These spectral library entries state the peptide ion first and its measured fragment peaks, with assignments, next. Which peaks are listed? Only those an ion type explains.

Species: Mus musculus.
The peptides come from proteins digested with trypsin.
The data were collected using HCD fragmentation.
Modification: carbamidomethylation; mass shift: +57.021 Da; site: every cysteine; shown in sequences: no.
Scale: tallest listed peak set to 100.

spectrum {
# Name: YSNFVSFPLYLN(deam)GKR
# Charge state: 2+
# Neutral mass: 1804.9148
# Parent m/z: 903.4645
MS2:
136.076: 30% imm. Y
175.119: 29% y1
202.083: 7% SN internal
211.145: 6% PL internal
223.109: 6% a2
234.124: 12% NF-CO internal
251.103: 10% b2
262.120: 11% NF internal
347.136: 12% b3-H2O
349.149: 12% SNF internal
360.236: 60% y3
361.188: 10% NFV internal
365.145: 29% b3
448.219: 8% SNFV internal
475.264: 33% y4
481.279: 4% y8++
484.219: 29% a4
512.212: 26% b4
583.289: 8% a5
588.352: 12% y5
611.284: 8% b5
751.419: 10% y6
894.450: 9% precursor-H2O++
961.549: 100% y8
1108.617: 28% y9
1177.638: 6% y10-H2O
1195.647: 86% y10
1294.718: 31% y11
1441.774: 9% y12
}
Est. probability: 99%